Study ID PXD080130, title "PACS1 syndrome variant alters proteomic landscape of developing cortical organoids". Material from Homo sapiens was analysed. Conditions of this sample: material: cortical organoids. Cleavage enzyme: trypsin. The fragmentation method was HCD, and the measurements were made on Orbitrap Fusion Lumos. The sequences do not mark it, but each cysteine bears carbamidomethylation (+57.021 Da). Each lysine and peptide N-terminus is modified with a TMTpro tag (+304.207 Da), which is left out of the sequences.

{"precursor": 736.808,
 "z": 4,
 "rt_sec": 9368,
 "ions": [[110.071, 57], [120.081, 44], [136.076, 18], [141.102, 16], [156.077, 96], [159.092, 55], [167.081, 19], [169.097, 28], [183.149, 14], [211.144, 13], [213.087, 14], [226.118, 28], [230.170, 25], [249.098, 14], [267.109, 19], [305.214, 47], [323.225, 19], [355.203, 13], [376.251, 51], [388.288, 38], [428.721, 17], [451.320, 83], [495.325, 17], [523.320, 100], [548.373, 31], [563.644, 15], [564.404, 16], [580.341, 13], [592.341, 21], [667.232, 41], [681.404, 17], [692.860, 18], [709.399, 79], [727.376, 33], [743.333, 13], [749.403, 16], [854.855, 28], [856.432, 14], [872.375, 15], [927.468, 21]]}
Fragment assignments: 156.077 y_1 +H; 376.251 b_1 +A; 523.320 b_2 +F; 709.399 b_3 +W; 856.432 b_4 +M[Oxidation]; 927.468 b_5 +A; 267.109 y_2-H2O; 495.325 a_2; 681.404 a_3; 110.071 imm(H); 120.081 imm(F); 159.092 imm(W); 305.214 intact tag
Proposed sequence: AFWM[Oxidation]AIGGDRDEIEGLS[Phospho]S[Phospho]DEEH (confidence 0.90)
PTMs: oxidation on M4, phosphorylation on S17 and phosphorylation on S18 | Chemical formula: C113[13C]7H181N29[15N]2O49P2S | Calculated monoisotopic mass: 2943.1996 Da | Cleavages seen: 6 of 21 | Protein match: Alpha- and gamma-adaptin-binding protein p34 (AAGAB, Q6PD74) | Location: 294-315 | Species: Homo sapiens